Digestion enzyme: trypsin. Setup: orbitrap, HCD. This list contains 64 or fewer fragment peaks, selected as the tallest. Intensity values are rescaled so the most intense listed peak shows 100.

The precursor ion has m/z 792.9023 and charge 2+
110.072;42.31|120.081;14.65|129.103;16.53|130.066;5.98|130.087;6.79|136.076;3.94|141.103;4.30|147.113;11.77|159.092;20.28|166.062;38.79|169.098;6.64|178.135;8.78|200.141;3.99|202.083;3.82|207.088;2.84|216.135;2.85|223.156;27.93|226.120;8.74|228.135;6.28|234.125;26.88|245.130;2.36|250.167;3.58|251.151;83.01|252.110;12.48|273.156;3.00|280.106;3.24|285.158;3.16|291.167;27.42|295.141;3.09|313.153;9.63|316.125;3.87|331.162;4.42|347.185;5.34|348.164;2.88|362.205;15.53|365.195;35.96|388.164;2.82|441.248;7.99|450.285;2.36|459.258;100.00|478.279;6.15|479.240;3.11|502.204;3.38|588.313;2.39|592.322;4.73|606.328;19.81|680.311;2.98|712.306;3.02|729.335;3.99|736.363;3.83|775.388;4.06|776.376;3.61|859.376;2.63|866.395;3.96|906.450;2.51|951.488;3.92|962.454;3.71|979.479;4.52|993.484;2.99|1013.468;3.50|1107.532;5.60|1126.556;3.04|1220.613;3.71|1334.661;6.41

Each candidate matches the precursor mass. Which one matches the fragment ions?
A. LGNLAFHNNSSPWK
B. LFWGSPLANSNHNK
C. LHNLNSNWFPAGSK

C
Matched b and y ions by option: 3 for A, 2 for B and 17 for C.

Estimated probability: 0.99
Ions assigned: 110.07 imm H; 120.08 imm F; 129.10 y1-H2O; 130.09 y1-NH3; 141.10 internal PA-CO; 147.11 y1; 159.09 imm W; 169.10 internal PA; 200.14 internal NL-CO; 202.08 internal NS; 216.14 y2-H2O; 223.16 a2; 226.12 internal PAG; 228.14 internal NL; 245.13 internal FP; 251.15 b2; 252.11 internal HN; 273.16 y3-H2O; 291.17 y3; 313.15 internal PAGS; 316.13 internal NSN; 347.19 b3-H2O; 348.16 b3-NH3; 362.21 y4; 365.20 b3; 388.16 internal SNW; 441.25 y5-H2O; 450.29 a4; 459.26 y5; 478.28 b4; 479.24 internal HNLN; 502.20 internal NSNW; 588.31 y6-H2O; 592.32 b5; 606.33 y6; 736.36 y13^2; 775.39 b7-H2O; 776.38 b7-NH3; 906.45 y8; 951.49 a8; 962.45 b8-NH3; 979.48 b8; 993.48 y9; 1107.53 y10; 1126.56 b9; 1220.61 y11; 1334.66 y12